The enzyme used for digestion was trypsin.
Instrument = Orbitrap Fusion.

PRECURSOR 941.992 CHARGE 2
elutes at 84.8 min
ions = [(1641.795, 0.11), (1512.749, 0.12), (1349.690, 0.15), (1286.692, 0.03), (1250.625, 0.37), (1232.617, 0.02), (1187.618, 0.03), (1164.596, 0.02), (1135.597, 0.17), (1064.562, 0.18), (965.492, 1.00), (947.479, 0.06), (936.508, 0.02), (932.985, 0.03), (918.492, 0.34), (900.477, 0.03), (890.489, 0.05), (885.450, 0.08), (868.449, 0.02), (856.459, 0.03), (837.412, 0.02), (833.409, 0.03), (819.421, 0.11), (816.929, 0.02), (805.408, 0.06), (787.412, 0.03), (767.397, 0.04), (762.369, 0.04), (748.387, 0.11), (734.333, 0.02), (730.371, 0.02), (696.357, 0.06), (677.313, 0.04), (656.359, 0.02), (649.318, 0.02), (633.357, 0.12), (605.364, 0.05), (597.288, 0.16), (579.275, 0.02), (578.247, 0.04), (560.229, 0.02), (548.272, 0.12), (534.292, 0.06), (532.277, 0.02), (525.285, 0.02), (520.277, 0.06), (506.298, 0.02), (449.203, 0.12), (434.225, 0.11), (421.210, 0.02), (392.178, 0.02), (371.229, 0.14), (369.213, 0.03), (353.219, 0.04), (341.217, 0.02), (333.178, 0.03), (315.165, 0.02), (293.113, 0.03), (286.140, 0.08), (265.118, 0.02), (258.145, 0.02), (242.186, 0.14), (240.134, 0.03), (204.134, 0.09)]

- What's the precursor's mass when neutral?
  1881.969 Da = 2 × (m/z − 1.00728).

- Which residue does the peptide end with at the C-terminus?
  The residue is lysine (K).

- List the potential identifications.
  - IKEYVDAVPTAVYTEGK [high, 99%]

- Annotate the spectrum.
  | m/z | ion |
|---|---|
| 965.492 | y9 |
| 1250.625 | y12 |
| 918.492 | b8 |
| 1064.562 | y10 |
| 1135.597 | y11 |
| 597.288 | y5 |
| 1349.690 | y13 |
| 371.229 | b3 |
| 242.186 | b2 |
| 633.357 | b5 |
| 449.203 | int(YVDA) |
| 1512.749 | y14 |
| 1641.795 | y15 |
| 819.421 | b7 |
| 434.225 | y4 |
| 748.387 | b6 |
| 204.134 | y2 |
| 286.140 | int(VDA) |
| 885.450 | y16++ |
| 696.357 | y6 |
| 947.479 | y9-H2O |
| 520.277 | int(KEYV) |
| 534.292 | b4 |
| 605.364 | a5 |
| 767.397 | y7 |
| 353.219 | b3-H2O |
| 240.134 | int(KE-H2O) |
| 1286.692 | b12 |
| 900.477 | b8-H2O |
| 932.985 | p-H2O++ |
| 333.178 | y3 |
| 369.213 | int(AVPT) |
| 293.113 | int(EY) |
| 1187.618 | b11 |
| 265.118 | int(YT) |
| 506.298 | a4 |
| 392.178 | int(EYV) |
| 315.165 | y3-H2O |
| 868.449 | y8 |
| 579.275 | y5-H2O |
| 532.277 | int(PTAVY) |
| 258.145 | int(KE) |
| 730.371 | b6-H2O |
| 421.210 | int(KEY) |
| 1232.617 | y12-H2O |

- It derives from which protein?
  Glutamate dehydrogenase (ABID13_005335, A0A3E2V723, Enterocloster citroniae), residues 288 to 304; number of other genes with the same peptide: 1.

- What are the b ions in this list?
  b2, b3, b4, b5, b6, b7, b8, b11 and b12.

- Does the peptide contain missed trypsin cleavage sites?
  1 found, after K2.

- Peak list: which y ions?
  y2, y3, y4, y5, y6, y7, y8, y9, y10, y11, y12, y13, y14, y15 and y16.